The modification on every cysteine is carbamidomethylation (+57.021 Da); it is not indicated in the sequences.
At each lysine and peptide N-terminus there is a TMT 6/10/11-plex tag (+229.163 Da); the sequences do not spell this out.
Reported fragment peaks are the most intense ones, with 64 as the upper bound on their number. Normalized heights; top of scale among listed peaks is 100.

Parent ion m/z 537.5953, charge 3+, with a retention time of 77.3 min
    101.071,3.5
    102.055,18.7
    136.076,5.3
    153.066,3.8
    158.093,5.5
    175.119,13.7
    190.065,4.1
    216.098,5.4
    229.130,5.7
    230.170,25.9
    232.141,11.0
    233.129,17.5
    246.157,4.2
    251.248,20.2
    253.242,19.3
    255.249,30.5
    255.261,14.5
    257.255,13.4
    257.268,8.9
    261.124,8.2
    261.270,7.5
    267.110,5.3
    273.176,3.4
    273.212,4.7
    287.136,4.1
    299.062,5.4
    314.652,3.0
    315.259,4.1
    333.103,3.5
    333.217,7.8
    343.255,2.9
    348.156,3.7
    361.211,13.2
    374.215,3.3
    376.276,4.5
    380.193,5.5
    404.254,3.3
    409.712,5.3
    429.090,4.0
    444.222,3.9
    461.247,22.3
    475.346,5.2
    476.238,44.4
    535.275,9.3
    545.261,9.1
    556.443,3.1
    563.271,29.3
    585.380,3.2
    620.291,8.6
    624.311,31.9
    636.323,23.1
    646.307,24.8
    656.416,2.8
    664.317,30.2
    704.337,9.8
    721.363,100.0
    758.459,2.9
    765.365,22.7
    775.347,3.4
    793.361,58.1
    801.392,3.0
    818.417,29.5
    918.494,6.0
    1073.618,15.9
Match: MDSTEPPYSQAR, probability 99%
Modifications: only the fixed ones
Chemical formula: C65[13C]4H108N17[15N]O24S
Calculated mass: 1609.7609 Da
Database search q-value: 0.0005
Stretches of unproven order: none
Assigned peaks: y1+ at 175.12, y2+ at 246.16, y3+ at 374.22, y4+ at 461.25, y5+ at 624.31, y6+ at 721.36, y7+ at 818.42, y7++ at 409.71, b1+ at 361.21, b2+ at 476.24, b3+ at 563.27, b4+ at 664.32, b5+ at 793.36, y1-NH3+ at 158.09, y2-NH3+ at 229.13, y4-NH3+ at 444.22, y6-NH3+ at 704.34, y7-NH3+ at 801.39, b3-H2O+ at 545.26, b4-H2O+ at 646.31, b5-H2O+ at 775.35, a1+ at 333.22, a3+ at 535.28, a4+ at 636.32, a5+ at 765.37, int. SQ at 216.10, int. PY-CO at 233.13, int. PY at 261.12, int. SQA at 287.14, int. PYS at 348.16, imm. Q at 101.07, imm. E at 102.06, imm. Y at 136.08, cleaved tag at 230.17

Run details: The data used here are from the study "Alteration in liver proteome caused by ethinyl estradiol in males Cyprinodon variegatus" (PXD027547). The sample was sourced from Cyprinodon variegatus. The sample: run type: fraction series; material: liver; sex: male; TMT mix: 5 ethinyl estradiol 100 ng/L pools and 5 solvent control (DMSO) pools; time: 7 days exposure. Enzyme used for proteolysis: trypsin. MS/MS acquired on LTQ Orbitrap Elite.